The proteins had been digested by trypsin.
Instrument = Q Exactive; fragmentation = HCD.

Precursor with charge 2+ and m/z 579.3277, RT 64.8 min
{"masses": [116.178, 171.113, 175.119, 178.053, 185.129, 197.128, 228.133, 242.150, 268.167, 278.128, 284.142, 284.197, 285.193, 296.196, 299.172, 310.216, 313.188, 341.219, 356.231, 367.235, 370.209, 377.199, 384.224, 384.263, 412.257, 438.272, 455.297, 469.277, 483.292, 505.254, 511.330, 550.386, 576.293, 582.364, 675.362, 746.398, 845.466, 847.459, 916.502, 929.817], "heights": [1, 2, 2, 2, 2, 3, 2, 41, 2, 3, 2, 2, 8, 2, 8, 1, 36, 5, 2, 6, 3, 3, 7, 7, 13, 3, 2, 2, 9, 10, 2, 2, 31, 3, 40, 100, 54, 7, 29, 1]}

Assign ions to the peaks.
175.12 (y1); 278.13 (y2); 377.20 (y3); 505.25 (y4); 576.29 (y5); 675.36 (y6); 746.40 (y7); 845.47 (y8); 916.50 (y9); 242.15 (b3); 313.19 (b4); 412.26 (b5); 483.29 (b6); 582.36 (b7); 285.19 (a4); 384.26 (a5); 455.30 (a6); 171.11 (internal AV); 185.13 (internal AL); 228.13 (internal QV); 284.20 (internal LAV); 299.17 (internal VAQ); 341.22 (internal AVAV); 370.21 (internal AVAQ)

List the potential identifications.
GALAVAVAQVCR, high, 99%

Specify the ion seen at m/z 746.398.
What appears at m/z 746.398 is y7, namely the last 7 residues (AVAQVCR), charge 1+.

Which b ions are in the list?
b3, b4, b5, b6 and b7.

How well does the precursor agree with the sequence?
We calculate m/z 579.3266, so the error is +1.9 ppm.